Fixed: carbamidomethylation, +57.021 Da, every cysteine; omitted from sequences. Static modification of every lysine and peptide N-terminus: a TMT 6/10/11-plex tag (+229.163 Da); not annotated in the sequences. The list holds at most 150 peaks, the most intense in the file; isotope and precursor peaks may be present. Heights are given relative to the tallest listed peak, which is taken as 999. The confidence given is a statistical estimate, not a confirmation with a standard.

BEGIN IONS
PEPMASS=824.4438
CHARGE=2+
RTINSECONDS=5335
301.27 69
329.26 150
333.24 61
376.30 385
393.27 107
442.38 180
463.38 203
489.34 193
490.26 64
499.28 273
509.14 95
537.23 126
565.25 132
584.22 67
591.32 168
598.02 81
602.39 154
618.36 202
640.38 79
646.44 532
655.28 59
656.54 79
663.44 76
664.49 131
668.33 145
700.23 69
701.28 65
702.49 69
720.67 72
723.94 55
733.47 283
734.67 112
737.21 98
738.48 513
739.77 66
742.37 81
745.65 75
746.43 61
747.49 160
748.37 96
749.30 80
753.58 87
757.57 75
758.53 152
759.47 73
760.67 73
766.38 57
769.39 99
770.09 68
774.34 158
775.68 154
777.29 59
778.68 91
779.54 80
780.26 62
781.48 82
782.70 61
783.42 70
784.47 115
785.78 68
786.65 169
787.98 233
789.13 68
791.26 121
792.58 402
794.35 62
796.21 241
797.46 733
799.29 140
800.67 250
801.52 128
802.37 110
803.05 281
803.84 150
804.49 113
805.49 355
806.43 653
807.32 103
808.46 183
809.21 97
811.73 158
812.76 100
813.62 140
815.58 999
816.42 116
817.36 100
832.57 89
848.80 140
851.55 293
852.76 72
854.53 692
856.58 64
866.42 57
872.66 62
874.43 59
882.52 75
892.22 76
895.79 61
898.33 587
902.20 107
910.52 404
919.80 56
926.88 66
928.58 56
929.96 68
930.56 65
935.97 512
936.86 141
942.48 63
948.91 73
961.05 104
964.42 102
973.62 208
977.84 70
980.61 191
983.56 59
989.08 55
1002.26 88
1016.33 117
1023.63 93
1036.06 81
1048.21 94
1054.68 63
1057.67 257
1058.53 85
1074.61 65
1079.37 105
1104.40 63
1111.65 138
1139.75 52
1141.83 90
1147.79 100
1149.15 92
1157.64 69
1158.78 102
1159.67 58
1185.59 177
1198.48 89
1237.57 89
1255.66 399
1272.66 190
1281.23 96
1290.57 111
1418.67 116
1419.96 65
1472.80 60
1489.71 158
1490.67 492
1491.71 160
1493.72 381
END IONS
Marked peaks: y1 at 376.30; b1 at 393.27; y2 at 463.38; b3 at 537.23; y3 at 591.32; a4 at 640.38; b4 at 668.33; y4 at 738.48; b5 at 797.46; prec-H2O++ at 815.58; y5 at 851.55; a6 at 882.52; b6 at 910.52; y6 at 980.61; b7 at 1057.67; b7 isotope at 1058.53; y7 at 1111.65; a8 at 1157.64; b8 at 1185.59; y9 at 1255.66; b9 at 1272.66
Ranked matches:
* YGSMEIFQSK | 99%
Modifications: only the fixed ones; Molecular formula: C69[13C]8H120N14[15N]2O21S; Error: -0.8 ppm; Share of listed intensity explained: 25%; Neutral mass: 1646.873 Da; Stretches of unproven order: G2-S3

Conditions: Sample: Homo sapiens. Sample conditions: fraction: 18. Proteins were subjected to digestion with trypsin. The spectra come from Orbitrap Fusion Lumos, and fragmentation was by CID. Low-resolution MS/MS; allow 0.5 m/z on fragment masses.